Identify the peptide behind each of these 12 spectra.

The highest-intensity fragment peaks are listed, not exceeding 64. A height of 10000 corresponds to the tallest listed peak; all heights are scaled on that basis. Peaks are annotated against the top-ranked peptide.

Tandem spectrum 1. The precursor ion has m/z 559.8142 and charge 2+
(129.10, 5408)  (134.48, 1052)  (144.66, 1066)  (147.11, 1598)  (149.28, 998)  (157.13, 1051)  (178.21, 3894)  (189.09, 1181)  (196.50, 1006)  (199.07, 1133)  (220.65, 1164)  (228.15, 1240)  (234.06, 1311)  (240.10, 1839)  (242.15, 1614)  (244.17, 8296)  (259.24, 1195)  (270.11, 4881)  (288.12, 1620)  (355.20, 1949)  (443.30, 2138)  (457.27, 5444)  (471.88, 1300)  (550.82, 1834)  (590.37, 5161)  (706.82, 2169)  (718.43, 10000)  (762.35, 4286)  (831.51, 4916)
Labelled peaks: 129.10 [y1-H2O] | 147.11 [y1] | 189.09 [a2] | 199.07 [b2-H2O] | 242.15 [int IQ] | 244.17 [y2] | 270.11 [b3-H2O] | 288.12 [b3] | 443.30 [y4] | 590.37 [y5] | 718.43 [y6] | 831.51 [y7]
First choice: ESAIQFAKPK
ID confidence: secure
Mods: none
Explained intensity: 59%
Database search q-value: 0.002
Neutral mass: 1117.614 Da

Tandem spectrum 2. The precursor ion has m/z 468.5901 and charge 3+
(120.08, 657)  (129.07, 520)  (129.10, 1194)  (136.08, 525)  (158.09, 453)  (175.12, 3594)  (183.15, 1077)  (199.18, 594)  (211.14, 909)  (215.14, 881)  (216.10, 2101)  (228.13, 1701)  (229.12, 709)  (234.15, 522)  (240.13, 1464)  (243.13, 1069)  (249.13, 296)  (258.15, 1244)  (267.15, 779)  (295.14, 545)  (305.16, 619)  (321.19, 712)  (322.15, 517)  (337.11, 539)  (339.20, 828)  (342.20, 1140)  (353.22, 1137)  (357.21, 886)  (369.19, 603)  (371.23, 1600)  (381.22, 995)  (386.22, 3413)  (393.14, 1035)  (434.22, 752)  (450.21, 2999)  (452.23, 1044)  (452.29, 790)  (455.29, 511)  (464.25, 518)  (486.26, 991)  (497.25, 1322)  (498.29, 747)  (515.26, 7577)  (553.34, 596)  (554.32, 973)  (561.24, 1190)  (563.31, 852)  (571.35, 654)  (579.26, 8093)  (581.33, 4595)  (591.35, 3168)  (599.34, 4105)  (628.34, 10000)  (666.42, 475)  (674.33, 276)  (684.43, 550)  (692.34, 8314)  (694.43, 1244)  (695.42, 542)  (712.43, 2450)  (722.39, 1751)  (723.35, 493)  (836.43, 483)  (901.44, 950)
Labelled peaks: 158.09 [y1-NH3] | 175.12 [y1] | 215.14 [int EL-CO] | 229.12 [int VE] | 240.13 [b2-H2O] | 243.13 [int EL] | 258.15 [b2] | 322.15 [y2] | 339.20 [b3-H2O] | 342.20 [int VEL] | 357.21 [b3] | 386.22 [y3-CH4SO] | 450.21 [y3] | 455.29 [int VELI] | 486.26 [b4] | 515.26 [y4-CH4SO] | 561.24 [y4-H2O] | 571.35 [a5] | 579.26 [y4] | 581.33 [b5-H2O] | 599.34 [b5] | 628.34 [y5-CH4SO] | 674.33 [y5-H2O] | 684.43 [a6] | 692.34 [y5] | 712.43 [b6]
First choice: EKVELILEQM(+15.99)R
ID confidence: secure
Mods: oxidation on M10
Explained intensity: 66%
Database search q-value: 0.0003
Neutral mass: 1402.748 Da

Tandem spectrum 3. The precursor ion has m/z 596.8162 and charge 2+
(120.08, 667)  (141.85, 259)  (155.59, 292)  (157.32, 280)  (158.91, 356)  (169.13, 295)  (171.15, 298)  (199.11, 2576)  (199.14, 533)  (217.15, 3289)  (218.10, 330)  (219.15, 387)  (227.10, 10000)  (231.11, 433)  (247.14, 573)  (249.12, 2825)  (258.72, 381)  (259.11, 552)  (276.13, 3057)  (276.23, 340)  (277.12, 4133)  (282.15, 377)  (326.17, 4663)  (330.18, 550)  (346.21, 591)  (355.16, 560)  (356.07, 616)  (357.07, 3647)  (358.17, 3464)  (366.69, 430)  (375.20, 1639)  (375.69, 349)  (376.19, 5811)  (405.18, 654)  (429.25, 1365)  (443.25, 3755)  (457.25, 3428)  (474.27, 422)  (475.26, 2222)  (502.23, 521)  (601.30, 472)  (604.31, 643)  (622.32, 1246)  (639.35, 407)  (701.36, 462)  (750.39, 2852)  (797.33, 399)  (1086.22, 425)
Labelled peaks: 120.08 [imm(F)] | 199.11 [int PE-CO] | 199.14 [y2-H2O] | 217.15 [y2] | 219.15 [int FV-CO] | 227.10 [int PE] | 247.14 [int FV] | 249.12 [a2] | 259.11 [b2-H2O] | 276.13 [int FQ] | 277.12 [b2] | 326.17 [int PEV] | 346.21 [int FVV] | 355.16 [int QPE] | 358.17 [b3-H2O] | 375.20 [int VFQ] | 376.19 [b3] | 443.25 [y4] | 457.25 [b4-H2O] | 474.27 [int VVFQ] | 475.26 [b4] | 502.23 [int FQPE] | 604.31 [b5-H2O] | 622.32 [b5] | 701.36 [y6-NH3] | 750.39 [b6]
First choice: EFVVFQPEVV
ID confidence: secure
Mods: none
Explained intensity: 82%
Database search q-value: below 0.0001
Neutral mass: 1191.618 Da

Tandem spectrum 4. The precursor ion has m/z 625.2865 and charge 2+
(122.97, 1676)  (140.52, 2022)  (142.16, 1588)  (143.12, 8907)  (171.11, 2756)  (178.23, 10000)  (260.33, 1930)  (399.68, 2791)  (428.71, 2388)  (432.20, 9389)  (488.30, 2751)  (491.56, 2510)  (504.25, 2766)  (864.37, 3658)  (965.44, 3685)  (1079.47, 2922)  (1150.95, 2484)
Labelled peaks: 143.12 [a2] | 171.11 [b2] | 432.20 [y3] | 864.37 [y7] | 1079.47 [y9]
First choice: AVNTGIM(+15.99)DPC(+57.02)R
ID confidence: probable
Mods: oxidation on M7 and carbamidomethylation on C10
Explained intensity: 43%
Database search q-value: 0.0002
Neutral mass: 1248.558 Da

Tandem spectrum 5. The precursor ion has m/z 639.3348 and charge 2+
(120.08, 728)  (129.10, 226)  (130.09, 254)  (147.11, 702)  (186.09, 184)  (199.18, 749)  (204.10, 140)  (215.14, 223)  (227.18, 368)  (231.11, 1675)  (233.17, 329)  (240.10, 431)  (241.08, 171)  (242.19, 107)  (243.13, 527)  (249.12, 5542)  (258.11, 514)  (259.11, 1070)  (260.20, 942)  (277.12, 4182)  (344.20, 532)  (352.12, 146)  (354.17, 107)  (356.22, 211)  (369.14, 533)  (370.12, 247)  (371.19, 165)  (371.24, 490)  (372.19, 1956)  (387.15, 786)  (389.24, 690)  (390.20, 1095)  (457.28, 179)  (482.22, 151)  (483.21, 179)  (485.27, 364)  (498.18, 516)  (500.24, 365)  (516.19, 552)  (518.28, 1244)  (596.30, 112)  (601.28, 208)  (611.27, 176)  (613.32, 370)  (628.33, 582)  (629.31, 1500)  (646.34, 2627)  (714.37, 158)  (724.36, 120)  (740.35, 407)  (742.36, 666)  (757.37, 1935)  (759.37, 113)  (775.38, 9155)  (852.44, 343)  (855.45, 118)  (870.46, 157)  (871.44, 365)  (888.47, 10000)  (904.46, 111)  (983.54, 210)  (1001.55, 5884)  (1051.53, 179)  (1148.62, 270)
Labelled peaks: 120.08 [imm(F)] | 129.10 [y1-H2O] | 130.09 [y1-NH3] | 147.11 [y1] | 199.18 [int LL-CO] | 215.14 [int LE-CO] | 227.18 [int LL] | 240.10 [int EQ-H2O] | 242.19 [y2-H2O] | 243.13 [int LE] | 249.12 [a2] | 258.11 [int EQ] | 259.11 [b2-H2O] | 260.20 [y2] | 277.12 [b2] | 356.22 [int LLE] | 369.14 [int EQE-H2O] | 371.19 [int LEQ] | 372.19 [b3-H2O] | 387.15 [int EQE] | 389.24 [y3] | 390.20 [b3] | 485.27 [b4-H2O] | 516.19 [int EQEE] | 518.28 [y4] | 628.33 [y5-H2O] | 646.34 [y5] | 757.37 [y6-H2O] | 775.38 [y6] | 870.46 [y7-H2O] | 871.44 [y7-NH3] | 888.47 [y7] | 983.54 [y8-H2O] | 1001.55 [y8] | 1148.62 [y9]
First choice: EFLLEQEELK
ID confidence: secure
Mods: none
Explained intensity: 85%
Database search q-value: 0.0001
Neutral mass: 1276.655 Da

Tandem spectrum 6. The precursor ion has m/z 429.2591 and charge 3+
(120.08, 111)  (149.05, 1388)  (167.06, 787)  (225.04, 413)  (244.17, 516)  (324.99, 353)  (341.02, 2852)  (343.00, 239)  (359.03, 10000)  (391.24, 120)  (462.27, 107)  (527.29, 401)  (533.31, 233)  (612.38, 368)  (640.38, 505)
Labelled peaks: 120.08 [imm(F)] | 244.17 [y2] | 391.24 [y3] | 462.27 [y4] | 527.29 [b5] | 533.31 [y5] | 612.38 [a6] | 640.38 [b6]
First choice: ARIEGLLAAFPK
ID confidence: probable
Mods: none
Explained intensity: 13%
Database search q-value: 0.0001
Neutral mass: 1284.755 Da

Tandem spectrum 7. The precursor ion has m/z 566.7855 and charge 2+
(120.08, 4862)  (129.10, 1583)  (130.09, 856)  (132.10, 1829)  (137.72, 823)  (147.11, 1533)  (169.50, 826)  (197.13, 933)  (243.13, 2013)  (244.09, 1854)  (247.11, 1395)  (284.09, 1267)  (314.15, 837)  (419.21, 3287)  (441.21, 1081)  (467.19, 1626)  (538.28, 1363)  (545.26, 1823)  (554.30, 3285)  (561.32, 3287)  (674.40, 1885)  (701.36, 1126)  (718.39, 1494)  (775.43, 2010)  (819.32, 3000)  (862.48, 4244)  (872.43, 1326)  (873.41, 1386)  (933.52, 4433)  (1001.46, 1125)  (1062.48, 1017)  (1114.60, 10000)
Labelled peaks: 120.08 [imm(F)] | 132.10 [y1] | 243.13 [y2-H2O] | 441.21 [int PNTQ] | 554.30 [b5] | 701.36 [b6] | 872.43 [b8] | 1001.46 [b9]
First choice: IPNTQFGNEI
ID confidence: probable
Mods: none
Explained intensity: 24%
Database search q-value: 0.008
Neutral mass: 1131.556 Da

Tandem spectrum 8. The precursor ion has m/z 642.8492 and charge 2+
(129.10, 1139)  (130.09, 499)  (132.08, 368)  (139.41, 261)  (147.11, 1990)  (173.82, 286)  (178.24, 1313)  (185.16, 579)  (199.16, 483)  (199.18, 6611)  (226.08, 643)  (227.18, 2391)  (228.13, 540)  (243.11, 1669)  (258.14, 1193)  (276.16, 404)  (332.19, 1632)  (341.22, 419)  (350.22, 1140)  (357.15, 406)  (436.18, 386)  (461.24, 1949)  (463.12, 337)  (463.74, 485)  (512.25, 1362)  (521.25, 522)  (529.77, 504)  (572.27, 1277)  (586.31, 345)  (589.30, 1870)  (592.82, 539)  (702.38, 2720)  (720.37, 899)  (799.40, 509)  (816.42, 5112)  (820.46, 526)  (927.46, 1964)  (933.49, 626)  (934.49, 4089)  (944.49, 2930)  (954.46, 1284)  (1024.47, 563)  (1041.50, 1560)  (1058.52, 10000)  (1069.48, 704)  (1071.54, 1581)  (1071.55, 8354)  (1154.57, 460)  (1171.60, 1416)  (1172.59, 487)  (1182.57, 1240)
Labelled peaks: 129.10 [y1-H2O] | 130.09 [y1-NH3] | 147.11 [y1] | 199.18 [a2] | 227.18 [b2] | 228.13 [int LN] | 243.11 [int NQ] | 258.14 [y2-NH3] | 332.19 [y3] | 341.22 [b3] | 357.15 [int NQN] | 461.24 [y4] | 463.74 [y8-H2O(2+)] | 521.25 [y9-NH3(2+)] | 529.77 [y9(2+)] | 572.27 [y5-NH3] | 586.31 [y10(2+)] | 589.30 [y5] | 702.38 [y6] | 799.40 [y7-NH3] | 816.42 [y7] | 927.46 [y8-NH3] | 944.49 [y8] | 1041.50 [y9-NH3] | 1058.52 [y9] | 1154.57 [y10-NH3] | 1171.60 [y10]
First choice: ILNQNLQEGQK
ID confidence: secure
Mods: none
Explained intensity: 65%
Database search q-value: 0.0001
Neutral mass: 1283.684 Da

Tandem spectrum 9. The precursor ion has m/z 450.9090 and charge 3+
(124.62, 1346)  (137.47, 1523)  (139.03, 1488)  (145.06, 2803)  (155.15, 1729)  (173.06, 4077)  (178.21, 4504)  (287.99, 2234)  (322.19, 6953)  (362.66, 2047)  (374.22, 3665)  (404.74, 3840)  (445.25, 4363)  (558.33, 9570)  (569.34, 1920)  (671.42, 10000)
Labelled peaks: 145.06 [a2] | 173.06 [b2] | 322.19 [int LAH] | 374.22 [y4] | 404.74 [y8(2+)] | 445.25 [y5] | 558.33 [y6] | 671.42 [y7]
First choice: DGDALAHLLAAAGR
ID confidence: probable
Mods: none
Explained intensity: 73%
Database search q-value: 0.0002
Neutral mass: 1349.705 Da

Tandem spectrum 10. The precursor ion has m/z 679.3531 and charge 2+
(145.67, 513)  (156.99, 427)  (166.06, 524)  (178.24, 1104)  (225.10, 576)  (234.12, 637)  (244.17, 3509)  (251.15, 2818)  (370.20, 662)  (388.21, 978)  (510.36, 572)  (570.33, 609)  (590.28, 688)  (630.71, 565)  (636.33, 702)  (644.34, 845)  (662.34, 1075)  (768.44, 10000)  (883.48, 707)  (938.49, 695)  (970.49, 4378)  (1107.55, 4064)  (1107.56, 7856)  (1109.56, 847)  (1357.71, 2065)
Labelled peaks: 225.10 [int HS] | 251.15 [b2] | 370.20 [b3-H2O] | 388.21 [b3] | 570.33 [y5] | 590.28 [b5] | 768.44 [y7] | 883.48 [y8] | 970.49 [y9] | 1107.56 [y10] | 1357.71 [prec]
First choice: LHHSDPTPQIGR
ID confidence: probable
Mods: none
Explained intensity: 66%
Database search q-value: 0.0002
Neutral mass: 1356.692 Da

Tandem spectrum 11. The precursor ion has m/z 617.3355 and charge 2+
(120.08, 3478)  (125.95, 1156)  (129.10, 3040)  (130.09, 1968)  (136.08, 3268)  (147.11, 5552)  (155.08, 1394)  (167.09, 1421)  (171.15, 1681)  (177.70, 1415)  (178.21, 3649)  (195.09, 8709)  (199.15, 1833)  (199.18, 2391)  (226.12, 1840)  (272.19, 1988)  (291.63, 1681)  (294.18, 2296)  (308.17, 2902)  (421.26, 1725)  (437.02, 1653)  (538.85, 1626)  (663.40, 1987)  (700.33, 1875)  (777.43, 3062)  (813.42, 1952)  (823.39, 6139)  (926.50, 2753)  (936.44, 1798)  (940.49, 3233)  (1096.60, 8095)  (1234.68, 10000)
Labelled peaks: 120.08 [imm(F)] | 129.10 [y1-H2O] | 130.09 [y1-NH3] | 136.08 [imm(Y)] | 147.11 [y1] | 167.09 [a2] | 195.09 [b2] | 294.18 [y2] | 308.17 [b3] | 421.26 [b4] | 700.33 [y5] | 777.43 [b7] | 813.42 [y6] | 926.50 [y7] | 940.49 [b8] | 1096.60 [y9]
First choice: HGIILENYFK
ID confidence: secure
Mods: none
Explained intensity: 57%
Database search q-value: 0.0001
Neutral mass: 1232.656 Da

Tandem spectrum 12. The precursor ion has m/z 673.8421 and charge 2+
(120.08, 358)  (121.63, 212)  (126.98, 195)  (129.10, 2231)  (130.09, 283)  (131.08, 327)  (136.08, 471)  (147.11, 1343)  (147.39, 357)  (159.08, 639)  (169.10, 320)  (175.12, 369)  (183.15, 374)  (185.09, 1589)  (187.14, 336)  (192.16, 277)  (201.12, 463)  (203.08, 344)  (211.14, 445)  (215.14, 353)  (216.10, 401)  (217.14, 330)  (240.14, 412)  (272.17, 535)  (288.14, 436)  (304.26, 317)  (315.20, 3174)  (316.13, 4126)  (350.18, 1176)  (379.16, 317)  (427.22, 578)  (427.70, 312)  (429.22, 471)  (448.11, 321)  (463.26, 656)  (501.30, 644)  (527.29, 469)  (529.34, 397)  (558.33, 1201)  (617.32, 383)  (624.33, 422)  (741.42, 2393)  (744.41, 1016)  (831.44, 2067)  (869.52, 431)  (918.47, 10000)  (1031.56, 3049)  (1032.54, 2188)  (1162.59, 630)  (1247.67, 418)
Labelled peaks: 129.10 [y1-H2O] | 130.09 [y1-NH3] | 147.11 [y1] | 185.09 [b2] | 201.12 [int IS] | 203.08 [int AM] | 288.14 [a3] | 316.13 [b3] | 429.22 [b4] | 501.30 [y4] | 558.33 [y5] | 617.32 [y11(2+)] | 744.41 [y6] | 831.44 [y7] | 918.47 [y8] | 1031.56 [y9] | 1162.59 [y10]
First choice: (+42.01)-AAMISSWGPEKK
ID confidence: secure
Mods: acetylation on the N-terminus
Explained intensity: 60%
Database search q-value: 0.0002
Neutral mass: 1345.670 Da

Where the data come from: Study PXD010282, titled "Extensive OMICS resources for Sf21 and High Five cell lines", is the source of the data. The study covers Spodoptera frugiperda and Trichoplusia ni. Protease: trypsin. Note that fragments of known charge are reported as if singly charged.